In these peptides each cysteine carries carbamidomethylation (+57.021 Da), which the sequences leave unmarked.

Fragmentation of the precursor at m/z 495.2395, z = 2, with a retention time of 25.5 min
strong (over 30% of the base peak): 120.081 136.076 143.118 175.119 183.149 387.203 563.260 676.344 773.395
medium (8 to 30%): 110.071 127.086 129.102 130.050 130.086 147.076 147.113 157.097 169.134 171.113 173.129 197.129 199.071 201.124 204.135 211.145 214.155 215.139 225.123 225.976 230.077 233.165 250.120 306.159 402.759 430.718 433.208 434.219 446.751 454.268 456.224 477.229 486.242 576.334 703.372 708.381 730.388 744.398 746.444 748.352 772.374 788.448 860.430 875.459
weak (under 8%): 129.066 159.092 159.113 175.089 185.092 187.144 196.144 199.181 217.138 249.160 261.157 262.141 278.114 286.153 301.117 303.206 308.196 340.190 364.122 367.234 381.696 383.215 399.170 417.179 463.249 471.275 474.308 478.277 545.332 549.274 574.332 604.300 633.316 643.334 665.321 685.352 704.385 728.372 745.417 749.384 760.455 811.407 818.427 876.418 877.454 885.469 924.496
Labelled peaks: 175.119 (y1 +R) | 306.159 (y2 +M) | 434.219 (y3 +Q) | 563.260 (y4 +E) | 676.344 (y5 +I) | 773.395 (y6 +P) | 387.203 (y6^2) | 860.430 (y7 +S) | 430.718 (y7^2) | 130.050 (b1 +(ac)-S) | 199.071 (b2-H2O)
Peptide call: (ac)-SSPIEQMR (0.99)
Chemical formula: C40H68N12O15S
Intensity explained: 32%
Bond coverage: 7 of 7
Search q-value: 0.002
Protein match: Eukaryotic translation initiation factor 3 subunit K (EIF3K, A0A8D3BC23)
Species: Scophthalmus maximus
Observed mass: 988.464 Da

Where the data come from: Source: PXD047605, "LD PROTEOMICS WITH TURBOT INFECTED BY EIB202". The biological material was derived from Scophthalmus maximus. The digestion used trypsin. Peptides were fragmented with HCD and the spectra were recorded on Q Exactive HF.